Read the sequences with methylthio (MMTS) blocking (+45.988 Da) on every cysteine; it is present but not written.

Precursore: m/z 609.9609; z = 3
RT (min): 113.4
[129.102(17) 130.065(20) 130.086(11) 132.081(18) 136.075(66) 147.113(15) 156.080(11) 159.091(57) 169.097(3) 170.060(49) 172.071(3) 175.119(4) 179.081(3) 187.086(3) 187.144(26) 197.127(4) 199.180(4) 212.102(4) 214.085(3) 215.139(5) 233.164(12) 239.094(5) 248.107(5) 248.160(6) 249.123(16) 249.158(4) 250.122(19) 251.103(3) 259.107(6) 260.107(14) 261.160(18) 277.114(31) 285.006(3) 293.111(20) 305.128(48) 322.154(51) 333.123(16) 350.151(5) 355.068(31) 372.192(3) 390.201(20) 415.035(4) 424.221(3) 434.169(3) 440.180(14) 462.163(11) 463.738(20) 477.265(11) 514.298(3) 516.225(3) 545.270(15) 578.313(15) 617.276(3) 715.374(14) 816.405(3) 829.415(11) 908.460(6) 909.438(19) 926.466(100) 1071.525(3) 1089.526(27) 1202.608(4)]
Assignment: WYEFLYPNHTTQTK
Estimated confidence: 99%
Formula: C87H118N20O24
Error: -1.0 ppm
Share of listed intensity explained: 60%
From protein: Vitamin H transporter (VHT1, P53241)
Taxon: Saccharomyces cerevisiae
Neutral mass: 1826.861 Da
Order not shown by the fragments: W1-Y2, E3-F4, T11-Q12
Peak labels: 129.10 y1-H2O, 130.09 y1-NH3, 136.08 imm Y, 147.11 y1, 159.09 imm W, 212.10 internal PN, 233.16 internal FL-CO, 248.16 y2, 261.16 internal FL, 293.11 internal YE, 322.15 a2, 350.15 b2, 372.19 internal EFL-H2O, 390.20 internal EFL, 424.22 internal FLY, 440.18 internal YEF, 463.74 y8(2+), 477.27 y4, 545.27 y9(2+), 578.31 y5, 617.28 b9-NH3(2+), 715.37 y6, 829.42 y7, 908.46 y8-H2O, 909.44 y8-NH3, 926.47 y8, 1071.53 y9-H2O, 1089.53 y9, 1202.61 y10

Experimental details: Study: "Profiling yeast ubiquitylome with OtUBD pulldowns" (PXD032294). The sample was obtained from Saccharomyces cerevisiae. Sample details: material: whole cell lysate, affinity pulldown eluate; medium: YPD; time: mid-exponential phase. The proteins underwent trypsin digestion. Run on Q Exactive.